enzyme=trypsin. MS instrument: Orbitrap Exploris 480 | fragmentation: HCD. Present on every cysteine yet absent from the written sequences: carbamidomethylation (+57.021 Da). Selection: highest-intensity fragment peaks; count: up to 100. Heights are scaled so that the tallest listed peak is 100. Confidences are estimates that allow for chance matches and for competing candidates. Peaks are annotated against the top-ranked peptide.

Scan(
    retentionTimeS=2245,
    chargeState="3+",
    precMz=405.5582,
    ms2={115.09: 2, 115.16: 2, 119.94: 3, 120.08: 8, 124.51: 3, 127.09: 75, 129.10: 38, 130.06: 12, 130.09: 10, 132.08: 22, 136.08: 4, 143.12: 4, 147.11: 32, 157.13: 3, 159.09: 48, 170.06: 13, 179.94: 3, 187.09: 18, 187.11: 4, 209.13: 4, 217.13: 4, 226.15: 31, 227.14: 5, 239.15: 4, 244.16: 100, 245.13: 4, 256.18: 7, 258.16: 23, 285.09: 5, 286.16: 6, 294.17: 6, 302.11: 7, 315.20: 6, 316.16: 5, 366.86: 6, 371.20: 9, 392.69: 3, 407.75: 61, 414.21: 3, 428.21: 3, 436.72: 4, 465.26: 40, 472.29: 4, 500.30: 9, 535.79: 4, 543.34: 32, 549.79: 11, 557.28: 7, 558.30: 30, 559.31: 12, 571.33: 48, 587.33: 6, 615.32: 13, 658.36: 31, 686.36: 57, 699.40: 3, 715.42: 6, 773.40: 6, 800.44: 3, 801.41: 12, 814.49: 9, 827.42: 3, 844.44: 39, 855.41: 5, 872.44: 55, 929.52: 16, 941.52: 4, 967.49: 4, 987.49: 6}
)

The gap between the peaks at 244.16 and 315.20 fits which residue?
A difference of 71.04 is observed; it matches alanine (A), residue mass 71.04.

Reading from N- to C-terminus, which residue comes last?
K, lysine.

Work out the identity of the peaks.
147.11 y1, 244.16 y2, 315.20 y3, 715.42 y6, 814.49 y7, 407.75 y7(2+), 929.52 y8, 465.26 y8(2+), 558.30 y9(2+), 286.16 b2, 129.10 y1-18, 130.09 y1-17, 226.15 y2-18, 227.14 y2-17, 549.79 y9-17(2+), 258.16 a2, 316.16 int. PFA, 371.20 int. DVR, 500.30 int. VRPF, 557.28 int. WDVR, 120.08 immonium F, 159.09 immonium W

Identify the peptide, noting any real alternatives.
VWDVRPFAPK
P(correct): 0.99
Lower-ranked matches: -

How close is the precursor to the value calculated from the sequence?
Referenced to the computed m/z of 405.5609, the error is -6.6 ppm.